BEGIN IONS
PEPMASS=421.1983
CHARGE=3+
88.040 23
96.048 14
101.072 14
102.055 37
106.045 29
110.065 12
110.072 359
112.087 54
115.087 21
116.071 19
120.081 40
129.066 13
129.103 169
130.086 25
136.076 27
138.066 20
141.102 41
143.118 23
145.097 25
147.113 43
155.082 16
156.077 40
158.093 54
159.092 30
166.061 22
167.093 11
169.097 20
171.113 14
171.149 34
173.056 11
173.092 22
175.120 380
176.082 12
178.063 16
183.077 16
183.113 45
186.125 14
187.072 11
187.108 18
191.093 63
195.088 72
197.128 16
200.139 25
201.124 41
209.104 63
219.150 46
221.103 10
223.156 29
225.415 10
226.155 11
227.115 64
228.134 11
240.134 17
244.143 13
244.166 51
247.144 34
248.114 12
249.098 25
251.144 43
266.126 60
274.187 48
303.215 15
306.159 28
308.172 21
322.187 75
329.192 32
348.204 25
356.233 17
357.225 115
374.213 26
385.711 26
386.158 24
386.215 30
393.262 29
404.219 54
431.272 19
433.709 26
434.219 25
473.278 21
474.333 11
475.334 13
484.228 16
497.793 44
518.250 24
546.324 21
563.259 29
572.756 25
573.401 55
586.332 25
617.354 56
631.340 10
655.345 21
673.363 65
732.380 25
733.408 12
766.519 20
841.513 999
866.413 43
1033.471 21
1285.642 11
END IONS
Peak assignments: y1 +R at 175.12, y2 +K at 303.22, y3 +Q at 431.27, y4 +W at 617.35, y5 +D at 732.38, y8 +GDE at 1033.47, y1-NH3 at 158.09, y9-H2O(2+) at 572.76, a2 at 201.12, imm D at 88.04, imm Q at 101.07, imm E at 102.06, imm R-NH3 at 112.09, imm W at 159.09
Candidate sequences:
1) VEGDEDWQKR - 0.90
Calculated monoisotopic mass: 1260.5735 Da | Share of listed intensity explained: 17% | Backbone bonds with an ion: 6 of 9 | Source protein: DNA-directed RNA polymerase subunit beta (rpoB, A0ABY3Z409) | Location: 932-941 | Stretches of unproven order: V1-E2, G3-E5

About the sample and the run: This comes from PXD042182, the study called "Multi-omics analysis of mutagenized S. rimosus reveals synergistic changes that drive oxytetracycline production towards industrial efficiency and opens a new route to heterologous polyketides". organism=Streptomyces rimosus subsp. rimosus. Recorded for this sample: material: cells. Enzyme: trypsin. Instrument for these spectra: Q Exactive HF. These are deconvoluted peaks, so an ion of higher charge, the precursor included, can appear at its 1+ m/z.